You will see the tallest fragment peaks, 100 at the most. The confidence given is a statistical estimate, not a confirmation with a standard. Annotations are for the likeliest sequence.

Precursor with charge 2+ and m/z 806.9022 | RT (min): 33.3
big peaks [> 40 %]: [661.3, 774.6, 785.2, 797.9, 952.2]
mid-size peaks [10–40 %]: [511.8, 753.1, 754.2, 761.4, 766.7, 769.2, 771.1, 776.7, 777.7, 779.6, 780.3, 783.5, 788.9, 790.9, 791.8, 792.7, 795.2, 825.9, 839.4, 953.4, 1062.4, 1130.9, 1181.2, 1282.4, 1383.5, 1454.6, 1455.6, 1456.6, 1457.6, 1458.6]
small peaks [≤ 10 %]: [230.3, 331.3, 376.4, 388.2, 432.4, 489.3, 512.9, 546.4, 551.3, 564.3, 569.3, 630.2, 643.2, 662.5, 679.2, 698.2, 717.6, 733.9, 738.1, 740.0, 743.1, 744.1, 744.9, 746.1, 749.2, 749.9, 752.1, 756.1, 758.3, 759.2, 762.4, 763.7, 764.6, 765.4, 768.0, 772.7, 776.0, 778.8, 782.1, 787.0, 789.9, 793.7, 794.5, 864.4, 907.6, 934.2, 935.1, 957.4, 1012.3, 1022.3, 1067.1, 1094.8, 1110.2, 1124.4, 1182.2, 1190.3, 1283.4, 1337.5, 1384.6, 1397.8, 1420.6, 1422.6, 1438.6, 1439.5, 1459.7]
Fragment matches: 679.2 y5+, 839.4 y6+, 952.2 y7+, 1124.4 y9+, 1181.2 y10+, 1282.4 y11+, 489.3 b3+, 661.3 b5+, 934.2 b7+, 1062.4 b8+, 1190.3 b9+, 1337.5 b10+, 1438.6 b11+, 643.2 b5-H2O+, 756.1 b6-H2O+, 1420.6 b11-H2O+, 797.9 precursor-H2O++, 662.5 b5+ isotope, 935.1 b7+ isotope, 953.4 y7+ isotope, 1182.2 y10+ isotope, 1283.4 y11+ isotope, 1439.5 b11+ isotope
Possible identities: {"(tmt)-TTGGDIC(cam)QQFTR": 0.99}
Precursor error: +1.3 ppm
Explained intensity: 33%
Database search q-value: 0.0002
Protein: Peptide chain release factor 1, mitochondrial (MTRF1, O75570)
Taxon: Homo sapiens
Observed mass: 1611.790 Da
Order not fixed by the main ion series: G4-D5

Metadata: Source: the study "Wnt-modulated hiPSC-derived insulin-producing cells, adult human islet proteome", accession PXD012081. This one is from Homo sapiens. Sample details: run type: fraction series; material: hiPSC-derived pancreatic endocrine cells and adult pancreatic islets (mixed in TMT pool); extract: basic pH reversed-phase peptide fraction. Cleavage enzyme: trypsin. Measured on Orbitrap Fusion (CID). Fragment tolerance: 0.5 m/z.